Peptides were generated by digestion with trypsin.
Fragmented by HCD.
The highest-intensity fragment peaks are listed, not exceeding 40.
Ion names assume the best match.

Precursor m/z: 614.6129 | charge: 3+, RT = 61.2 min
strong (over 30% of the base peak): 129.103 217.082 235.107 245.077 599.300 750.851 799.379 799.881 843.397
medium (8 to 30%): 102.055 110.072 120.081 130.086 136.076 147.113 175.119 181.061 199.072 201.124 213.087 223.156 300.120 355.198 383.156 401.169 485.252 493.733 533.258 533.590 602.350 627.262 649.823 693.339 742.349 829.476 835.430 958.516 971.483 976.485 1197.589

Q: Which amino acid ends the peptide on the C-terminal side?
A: The residue is arginine (R).

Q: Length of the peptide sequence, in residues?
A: A total of 15 residues.

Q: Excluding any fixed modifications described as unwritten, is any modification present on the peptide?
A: Yes, it has deamidation on N4.

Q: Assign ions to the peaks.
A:
ion	m/z
y1 +R	175.119
y3 +FY	485.252
y5 +EQ	742.349
y6 +T	843.397
y9 +PEK	1197.589
y9 2+	599.300
y10 2+ +T	649.823
y11 2+ +S	693.339
y12 2+ +N(+0.98)	750.851
y13 2+ +P	799.379
y13 3+	533.258
b2 +DE	245.077
a2	217.082
internal PN(+0.98)	213.087
internal PN(+0.98)S	300.120
internal PEK	355.198
internal PN(+0.98)ST	401.169
internal PN(+0.98)STPE	627.262
imm. E	102.055
imm. F	120.081
imm. Y	136.076
y13 3+ M+1	533.590
y13 2+ M+1	799.881

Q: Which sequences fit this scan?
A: DEPN(+0.98)STPEKTEQFYR
Confidence in the match: very high
Alternatives: none found